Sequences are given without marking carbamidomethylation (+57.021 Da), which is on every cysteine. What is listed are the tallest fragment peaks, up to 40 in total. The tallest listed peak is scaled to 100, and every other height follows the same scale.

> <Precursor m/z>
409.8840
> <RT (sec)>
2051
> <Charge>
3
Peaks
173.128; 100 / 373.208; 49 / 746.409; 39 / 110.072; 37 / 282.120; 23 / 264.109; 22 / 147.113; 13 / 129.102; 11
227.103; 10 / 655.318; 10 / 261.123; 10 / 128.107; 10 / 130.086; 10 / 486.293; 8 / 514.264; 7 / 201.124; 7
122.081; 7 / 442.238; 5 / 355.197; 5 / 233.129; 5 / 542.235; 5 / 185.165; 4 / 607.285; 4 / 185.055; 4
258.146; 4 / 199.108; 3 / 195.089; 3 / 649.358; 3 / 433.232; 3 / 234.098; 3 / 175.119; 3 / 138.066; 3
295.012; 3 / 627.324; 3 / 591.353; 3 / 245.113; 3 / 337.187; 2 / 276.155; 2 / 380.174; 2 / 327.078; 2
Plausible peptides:
  SISGHPYLPEK (prob. 99%)
Theoretical neutral mass: 1226.6295 Da; Error: +0.5 ppm; Share of listed intensity explained: 85%; Bonds covered: 8 of 10; From protein: Sperm microtubule inner protein 6 (SPMIP6, Q8NCR6); Protein's organism: Homo sapiens
Assignments: 173.128: a2, 373.208: y3, 746.409: y6, 110.072: imm H, 282.120: int(SGH), 264.109: int(SGH-H2O), 147.113: y1, 129.102: y1-H2O, 227.103: int(PE), 261.123: int(PY), 130.086: y1-NH3, 486.293: y4, 514.264: y9++, 201.124: b2, 442.238: y7++, 355.197: y3-H2O, 233.129: int(PY-CO), 258.146: y2-H2O, 199.108: int(PE-CO), 195.089: int(GH), 649.358: y5, 433.232: y7-H2O++, 276.155: y2

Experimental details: The specimen is from Homo sapiens. The peptide ions were fragmented by HCD.